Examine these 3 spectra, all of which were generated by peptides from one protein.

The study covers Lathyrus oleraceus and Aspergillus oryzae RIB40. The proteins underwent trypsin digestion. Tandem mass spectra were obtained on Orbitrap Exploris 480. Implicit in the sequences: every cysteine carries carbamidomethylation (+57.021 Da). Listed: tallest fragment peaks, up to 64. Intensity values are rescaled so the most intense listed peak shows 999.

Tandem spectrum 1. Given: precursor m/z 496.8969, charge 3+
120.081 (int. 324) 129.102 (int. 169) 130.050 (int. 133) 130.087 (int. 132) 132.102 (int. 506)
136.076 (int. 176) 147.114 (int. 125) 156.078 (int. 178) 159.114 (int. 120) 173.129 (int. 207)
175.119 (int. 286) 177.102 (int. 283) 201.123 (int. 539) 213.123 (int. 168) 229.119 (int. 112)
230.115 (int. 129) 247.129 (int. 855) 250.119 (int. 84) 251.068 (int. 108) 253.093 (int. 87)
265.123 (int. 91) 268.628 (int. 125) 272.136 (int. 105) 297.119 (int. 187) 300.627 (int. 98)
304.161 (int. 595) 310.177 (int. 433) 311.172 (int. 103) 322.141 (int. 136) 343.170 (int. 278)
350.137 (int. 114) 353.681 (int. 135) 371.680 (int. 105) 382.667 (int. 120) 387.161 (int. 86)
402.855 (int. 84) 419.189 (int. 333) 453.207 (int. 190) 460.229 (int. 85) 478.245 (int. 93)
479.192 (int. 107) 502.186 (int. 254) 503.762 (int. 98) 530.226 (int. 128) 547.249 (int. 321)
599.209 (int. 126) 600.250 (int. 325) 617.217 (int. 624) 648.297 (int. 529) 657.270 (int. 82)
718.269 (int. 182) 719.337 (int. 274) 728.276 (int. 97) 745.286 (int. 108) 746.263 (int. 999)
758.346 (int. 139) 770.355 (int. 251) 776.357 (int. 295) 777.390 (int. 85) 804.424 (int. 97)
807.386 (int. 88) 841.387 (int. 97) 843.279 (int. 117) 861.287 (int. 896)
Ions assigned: a2 at 173.13, y1 at 175.12, b2 at 201.12, GAT internal at 230.12, y4-H2O++ at 265.12, b5++ at 300.63, y2 at 304.16, y3 at 419.19, b4 at 453.21, y4-NH3 at 530.23, y4 at 547.25, b5 at 600.25, y5 at 648.30, y6 at 719.34, y7-H2O at 758.35, b7 at 770.36, y7 at 776.36, b8-CH4SO at 777.39, b8 at 841.39
Ranked matches:
* SLHDM(ox)LGATQDER | 0.99

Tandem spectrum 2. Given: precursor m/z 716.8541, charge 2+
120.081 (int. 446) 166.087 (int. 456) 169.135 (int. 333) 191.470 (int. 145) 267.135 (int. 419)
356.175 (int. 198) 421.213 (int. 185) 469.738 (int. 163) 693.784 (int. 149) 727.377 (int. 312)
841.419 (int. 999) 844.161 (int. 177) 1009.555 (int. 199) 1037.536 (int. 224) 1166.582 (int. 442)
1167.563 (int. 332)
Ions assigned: immonium F at 120.08, y1 at 166.09, y2 at 267.14, b7++ at 421.21, b8++ at 469.74, b6 at 727.38, b7 at 841.42, b9 at 1037.54, b10 at 1166.58
Ranked matches:
* LRDNVENPVETF | 0.99

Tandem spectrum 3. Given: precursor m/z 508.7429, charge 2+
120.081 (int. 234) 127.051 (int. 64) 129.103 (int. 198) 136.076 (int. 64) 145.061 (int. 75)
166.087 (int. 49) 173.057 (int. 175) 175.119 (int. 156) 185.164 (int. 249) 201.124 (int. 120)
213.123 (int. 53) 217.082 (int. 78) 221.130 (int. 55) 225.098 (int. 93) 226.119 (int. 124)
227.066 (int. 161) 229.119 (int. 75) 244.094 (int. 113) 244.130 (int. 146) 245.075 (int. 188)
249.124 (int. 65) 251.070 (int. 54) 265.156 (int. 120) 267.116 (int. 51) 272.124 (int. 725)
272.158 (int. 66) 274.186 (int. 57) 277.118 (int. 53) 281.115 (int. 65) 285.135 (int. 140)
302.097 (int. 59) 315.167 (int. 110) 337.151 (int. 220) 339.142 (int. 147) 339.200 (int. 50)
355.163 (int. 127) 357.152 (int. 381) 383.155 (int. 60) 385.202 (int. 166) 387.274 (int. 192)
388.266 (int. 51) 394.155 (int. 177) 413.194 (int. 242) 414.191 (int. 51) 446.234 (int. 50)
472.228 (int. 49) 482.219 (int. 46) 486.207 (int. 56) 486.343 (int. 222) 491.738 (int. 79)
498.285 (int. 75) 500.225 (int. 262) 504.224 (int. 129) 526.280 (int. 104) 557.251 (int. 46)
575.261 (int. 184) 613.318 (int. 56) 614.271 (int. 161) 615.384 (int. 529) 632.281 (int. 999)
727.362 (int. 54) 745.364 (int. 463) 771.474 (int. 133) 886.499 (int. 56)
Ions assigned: immonium F at 120.08, a2 at 145.06, b2 at 173.06, HS internal at 225.10, a3 at 244.13, b3 at 272.12, FH internal at 285.14, y4-H2O at 339.14, y4 at 357.15, b4 at 385.20, GAFH internal at 413.19, y5-H2O at 486.21, p-NH3++ at 500.23, y5 at 504.22, y6-H2O at 557.25, y6 at 575.26, y7-H2O at 614.27, y7 at 632.28, y8-H2O at 727.36, y8 at 745.36
Ranked matches:
* GDVIGAFHSGG | 0.99

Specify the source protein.
DNA, SC102 (AO090102000327, Q2UAM5, Aspergillus oryzae).

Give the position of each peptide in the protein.
LRDNVENPVETF (57-68), SLHDMLGATQDER (296-308), GDVIGAFHSGG (431-441).

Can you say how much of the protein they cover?
Of the 483 residues in the protein, the peptides cover 36, or 7%.